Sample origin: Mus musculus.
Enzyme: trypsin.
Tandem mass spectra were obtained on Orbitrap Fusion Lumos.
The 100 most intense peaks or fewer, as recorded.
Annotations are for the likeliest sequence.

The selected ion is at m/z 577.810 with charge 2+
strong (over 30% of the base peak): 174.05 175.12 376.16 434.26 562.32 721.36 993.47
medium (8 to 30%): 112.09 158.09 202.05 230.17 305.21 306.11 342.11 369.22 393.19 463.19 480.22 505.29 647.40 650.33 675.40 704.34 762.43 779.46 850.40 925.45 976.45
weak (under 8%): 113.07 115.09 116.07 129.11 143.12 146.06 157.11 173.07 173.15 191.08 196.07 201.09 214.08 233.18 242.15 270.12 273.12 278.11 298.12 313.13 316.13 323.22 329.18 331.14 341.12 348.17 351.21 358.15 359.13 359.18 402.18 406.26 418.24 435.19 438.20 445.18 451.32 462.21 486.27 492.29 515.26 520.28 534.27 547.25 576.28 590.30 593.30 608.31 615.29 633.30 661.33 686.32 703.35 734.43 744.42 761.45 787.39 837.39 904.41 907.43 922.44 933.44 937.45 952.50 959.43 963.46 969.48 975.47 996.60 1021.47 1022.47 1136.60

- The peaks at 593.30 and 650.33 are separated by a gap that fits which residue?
  Difference 57.03, in line with glycine (G) (residue mass 57.02).

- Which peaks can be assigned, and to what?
  175.12  y1 +R
393.19  y2 +W[+31.9898]
480.22  y3 +S
593.30  y4 +L
650.33  y5 +G
721.36  y6 +A
434.26  b1 +[+304.2071]-E
505.29  b2 +A
562.32  b3 +G
675.40  b4 +L
762.43  b5 +S
157.11  y1-H2O
158.09  y1-NH3
376.16  y2-NH3
462.21  y3-H2O
463.19  y3-NH3
633.30  y5-NH3
703.35  y6-H2O
704.34  y6-NH3
744.42  b5-H2O
406.26  a1
647.40  a4
734.43  a5
242.15  AGL internal
278.11  SW[+31.9898]-CO internal
306.11  SW[+31.9898] internal
329.18  AGLS internal
112.09  imm R-NH3
129.11  imm R
305.21  whole tag

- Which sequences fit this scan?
    [+304.2071]-EAGLSW[+31.9898]R (90%)

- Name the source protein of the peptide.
  Eukaryotic translation initiation factor 4 gamma 1 (Eif4g1, Q6NZJ6), residues 1398 to 1404.

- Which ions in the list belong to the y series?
  y1, y2, y3, y4, y5 and y6.

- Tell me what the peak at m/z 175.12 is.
  m/z 175.12 is due to y1, that is, the last residue (R), charge 1+.

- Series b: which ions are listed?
  b1, b2, b3, b4 and b5.